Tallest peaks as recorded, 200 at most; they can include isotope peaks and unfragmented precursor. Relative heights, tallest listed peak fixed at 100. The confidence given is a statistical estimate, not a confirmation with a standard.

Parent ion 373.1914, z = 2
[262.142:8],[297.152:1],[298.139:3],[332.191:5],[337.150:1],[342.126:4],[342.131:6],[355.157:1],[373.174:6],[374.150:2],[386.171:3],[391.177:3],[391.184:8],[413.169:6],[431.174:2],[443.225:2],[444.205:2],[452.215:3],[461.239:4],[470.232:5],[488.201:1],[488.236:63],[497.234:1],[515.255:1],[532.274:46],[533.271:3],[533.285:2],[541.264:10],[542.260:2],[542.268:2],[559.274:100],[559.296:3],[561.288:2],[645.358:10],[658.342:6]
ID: SVAPEDK
Match confidence: very strong, 99%
Chemical formula: C31H52N8O13
Intensity explained: 66%
Backbone bonds with an ion: 5 of 6
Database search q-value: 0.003
Protein match: Virion protein (A0A6M4B745)
Position in protein: 83-89
Specificity: one end was not made by the enzyme
Residues the ladder does not order: D6-K7
Annotated peaks:
262.14: y2
298.14: internal APE
342.13: internal PED
373.17: y3-H2O
391.18: y3
413.17: internal APED
488.24: y4
541.26: y5-H2O
542.27: y5-H2O isotope
559.27: y5
658.34: y6

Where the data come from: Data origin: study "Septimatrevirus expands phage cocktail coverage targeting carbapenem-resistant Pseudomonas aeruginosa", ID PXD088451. Proteins were digested with trypsin. Data acquired on timsTOF HT.